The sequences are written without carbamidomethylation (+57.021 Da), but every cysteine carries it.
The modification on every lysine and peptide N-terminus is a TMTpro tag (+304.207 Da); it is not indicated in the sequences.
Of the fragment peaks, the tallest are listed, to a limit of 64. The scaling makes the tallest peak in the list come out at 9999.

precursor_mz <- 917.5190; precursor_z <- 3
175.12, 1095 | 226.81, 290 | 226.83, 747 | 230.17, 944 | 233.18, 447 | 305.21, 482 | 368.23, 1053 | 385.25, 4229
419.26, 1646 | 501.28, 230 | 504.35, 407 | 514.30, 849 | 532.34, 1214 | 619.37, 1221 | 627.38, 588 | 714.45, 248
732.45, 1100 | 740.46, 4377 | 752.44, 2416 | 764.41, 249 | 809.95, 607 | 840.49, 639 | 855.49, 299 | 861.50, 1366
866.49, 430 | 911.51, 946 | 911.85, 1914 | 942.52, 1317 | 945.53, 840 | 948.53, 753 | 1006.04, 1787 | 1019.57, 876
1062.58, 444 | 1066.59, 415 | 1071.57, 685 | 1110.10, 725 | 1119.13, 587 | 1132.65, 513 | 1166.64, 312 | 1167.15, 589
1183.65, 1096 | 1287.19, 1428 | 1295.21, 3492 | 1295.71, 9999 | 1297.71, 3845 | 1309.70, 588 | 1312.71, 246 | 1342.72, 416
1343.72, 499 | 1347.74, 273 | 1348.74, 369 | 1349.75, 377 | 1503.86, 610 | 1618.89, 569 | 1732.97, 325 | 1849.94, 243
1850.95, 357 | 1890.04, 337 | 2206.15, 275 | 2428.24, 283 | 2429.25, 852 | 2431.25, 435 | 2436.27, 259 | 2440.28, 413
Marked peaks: 740.46 = y6, 385.25 = y3, 752.44 = y10^2, 911.85 = precursor-17^3, 1006.04 = b13^2, 419.26 = b1, 861.50 = b5, 942.52 = y8, 619.37 = b3, 532.34 = b2, 732.45 = b4, 1183.65 = b16^2, 175.12 = y1, 368.23 = y3-17, 911.51 = precursor-18^3, 1019.57 = b7, 514.30 = y4, 945.53 = y14^2, 948.53 = b6, 1110.10 = y17^2, 1071.57 = y9, 840.49 = b10^2, 1503.86 = y10, 809.95 = y11^2, 1167.15 = y18^2 iso1, 627.38 = y5, 1119.13 = b15^2, 1618.89 = y11, 1132.65 = b8, 305.21 = cleaved tag, 1062.58 = b14^2, 866.49 = y12^2, 1066.59 = y16^2, 504.35 = a2, 1890.04 = y14, 1166.64 = y18^2, 855.49 = y7, 764.41 = int DKES, 714.45 = b4-18
Putative peptide: NLSLESAIDKESDLLEPLR - 0.99
Formula: C108[13C]14H206N26[15N]4O40
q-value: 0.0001
Precursor neutral mass: 2749.535 Da
Residues whose order the peaks leave open: P17-L18

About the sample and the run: Protein cleavage by trypsin. The instrument in this experiment was Orbitrap Fusion Lumos.